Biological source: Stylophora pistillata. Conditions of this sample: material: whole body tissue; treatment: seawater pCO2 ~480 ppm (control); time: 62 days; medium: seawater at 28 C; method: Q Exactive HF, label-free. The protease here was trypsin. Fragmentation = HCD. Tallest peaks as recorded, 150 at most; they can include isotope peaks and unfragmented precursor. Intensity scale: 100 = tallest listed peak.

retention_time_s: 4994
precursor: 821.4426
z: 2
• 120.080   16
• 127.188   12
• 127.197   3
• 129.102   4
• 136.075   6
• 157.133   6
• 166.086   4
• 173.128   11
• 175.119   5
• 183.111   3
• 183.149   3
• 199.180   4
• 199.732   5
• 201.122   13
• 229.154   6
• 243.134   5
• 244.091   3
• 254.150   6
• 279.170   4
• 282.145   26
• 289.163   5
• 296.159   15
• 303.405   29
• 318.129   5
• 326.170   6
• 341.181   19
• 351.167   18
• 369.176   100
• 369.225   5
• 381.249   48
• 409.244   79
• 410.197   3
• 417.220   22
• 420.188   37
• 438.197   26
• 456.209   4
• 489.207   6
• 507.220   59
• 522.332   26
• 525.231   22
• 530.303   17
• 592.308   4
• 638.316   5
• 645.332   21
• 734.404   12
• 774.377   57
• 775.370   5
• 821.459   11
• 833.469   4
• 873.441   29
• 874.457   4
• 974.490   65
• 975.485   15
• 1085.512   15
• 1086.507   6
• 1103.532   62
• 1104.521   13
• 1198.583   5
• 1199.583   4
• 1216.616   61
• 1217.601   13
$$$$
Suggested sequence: QIAILETVEDIQNR
Reliability: 0.99
Mods: none
Elemental formula: C70H120N20O25
Monoisotopic mass: 1640.8733 Da
Intensity explained: 47%
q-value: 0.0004
Protein match: Spectrin alpha chain, non-erythrocytic 1 (Sptan1, A0A2B4S4N9)
Ions assigned:
int(TV-CO) 173.128
y1 175.119
int(TV-H2O) 183.111
int(TV) 201.122
int(LE) 243.134
y2 289.163
b3-NH3 296.159
b4-NH3 409.244
y3 417.220
b5-NH3 522.332
y4 530.303
y5 645.332
y6 774.377
y7 873.441
y8 974.490
y9-H2O 1085.512
y9-H2O 13C 1086.507
y9 1103.532
y10 1216.616